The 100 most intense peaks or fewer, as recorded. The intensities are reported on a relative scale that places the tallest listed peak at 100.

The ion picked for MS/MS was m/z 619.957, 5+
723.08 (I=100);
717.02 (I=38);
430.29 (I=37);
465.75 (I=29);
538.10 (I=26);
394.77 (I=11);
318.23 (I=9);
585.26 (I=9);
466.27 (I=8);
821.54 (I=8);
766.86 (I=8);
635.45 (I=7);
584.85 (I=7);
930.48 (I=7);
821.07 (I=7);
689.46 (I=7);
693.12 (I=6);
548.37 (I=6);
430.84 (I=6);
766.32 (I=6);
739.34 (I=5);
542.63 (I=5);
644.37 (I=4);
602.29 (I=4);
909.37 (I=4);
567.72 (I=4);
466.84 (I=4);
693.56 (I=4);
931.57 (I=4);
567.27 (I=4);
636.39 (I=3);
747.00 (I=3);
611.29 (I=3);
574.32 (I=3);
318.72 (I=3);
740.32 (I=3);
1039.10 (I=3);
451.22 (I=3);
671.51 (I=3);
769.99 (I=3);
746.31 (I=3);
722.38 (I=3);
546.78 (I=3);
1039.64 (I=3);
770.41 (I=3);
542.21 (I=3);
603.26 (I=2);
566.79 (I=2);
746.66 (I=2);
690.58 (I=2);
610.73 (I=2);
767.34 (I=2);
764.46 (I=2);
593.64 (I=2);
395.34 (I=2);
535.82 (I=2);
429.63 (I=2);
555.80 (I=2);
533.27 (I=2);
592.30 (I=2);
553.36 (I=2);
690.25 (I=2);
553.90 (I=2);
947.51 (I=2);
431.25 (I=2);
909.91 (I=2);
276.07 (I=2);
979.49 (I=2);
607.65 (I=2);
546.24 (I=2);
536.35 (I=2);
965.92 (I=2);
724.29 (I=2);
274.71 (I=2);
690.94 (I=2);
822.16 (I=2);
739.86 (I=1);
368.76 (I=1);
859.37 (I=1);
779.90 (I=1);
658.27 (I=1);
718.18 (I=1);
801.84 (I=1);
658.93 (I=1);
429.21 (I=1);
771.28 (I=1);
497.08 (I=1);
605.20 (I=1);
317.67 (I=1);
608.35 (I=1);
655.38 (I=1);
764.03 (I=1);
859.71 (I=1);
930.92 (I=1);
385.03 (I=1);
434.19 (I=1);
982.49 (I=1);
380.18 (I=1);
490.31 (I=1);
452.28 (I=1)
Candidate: (tmtpro)-GVIDVAAPGGDK(tmtpro)FQIPADTPSK(tmtpro)
Estimated confidence: 99%
Modifications: a TMTpro tag on the N-terminus, a TMTpro tag on K12 and a TMTpro tag on K22 | Molecular formula: C121[13C]21H230N28[15N]6O41 | Bond coverage: 9 of 21 | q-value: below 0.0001 | Protein match: Secreted subtilisin-like protease (KY5_1731, A0A291Q4X0) | Protein positions: 394-415 | Precursor neutral mass: 3094.749 Da
Annotation: y3^2+ 318.23, b5^2+ 394.77, b6^2+ 430.29, y1 451.22, y1 isotope 452.28, b7^2+ 465.75, y2 538.10, b3 574.32, y3 635.45, y3 isotope 636.39, b4 689.46, y15-H2O^3+ 717.02, y15^3+ 723.08, b7 930.48, b15^2+ 1039.10

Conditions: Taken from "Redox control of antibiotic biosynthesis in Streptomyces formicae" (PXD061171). The sample originates from Streptomyces formicae. The digesting enzyme was trypsin. Instrument used: Orbitrap Eclipse. Fragmentation used: CID. Low-resolution MS/MS; allow 0.5 m/z on fragment masses.